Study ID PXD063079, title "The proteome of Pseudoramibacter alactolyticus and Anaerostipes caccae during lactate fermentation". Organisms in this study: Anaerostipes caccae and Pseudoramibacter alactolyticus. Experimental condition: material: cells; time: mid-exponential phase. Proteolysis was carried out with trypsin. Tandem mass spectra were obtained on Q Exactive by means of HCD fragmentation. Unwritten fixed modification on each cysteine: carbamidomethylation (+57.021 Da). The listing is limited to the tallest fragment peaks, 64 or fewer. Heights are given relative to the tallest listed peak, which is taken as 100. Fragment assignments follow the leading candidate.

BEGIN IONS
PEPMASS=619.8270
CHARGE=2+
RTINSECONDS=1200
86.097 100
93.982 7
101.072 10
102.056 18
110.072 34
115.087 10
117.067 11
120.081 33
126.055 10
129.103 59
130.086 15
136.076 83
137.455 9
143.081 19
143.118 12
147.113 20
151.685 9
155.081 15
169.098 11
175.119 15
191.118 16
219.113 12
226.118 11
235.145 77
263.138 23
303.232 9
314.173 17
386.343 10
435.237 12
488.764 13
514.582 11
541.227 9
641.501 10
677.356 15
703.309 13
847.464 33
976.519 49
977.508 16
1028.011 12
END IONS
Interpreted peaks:
  86.097 Imm-L/I
  102.056 Imm-E
  129.103 y1-18
  130.086 y1-17
  136.076 Imm-Y
  147.113 y1
  235.145 a2
  263.138 b2
  435.237 y3
  488.764 y8^2
  677.356 y5
  847.464 y7
  976.519 y8
Possible sequences:
#1 VYEGIELCKK - 99%
Elemental formula: C55H91N13O17S
Theoretical neutral mass: 1237.6377 Da
Matched intensity: 59%
Protein: Alcohol dehydrogenase, iron-dependent (ANACAC_01604, B0MDG1)
Observed mass: 1237.639 Da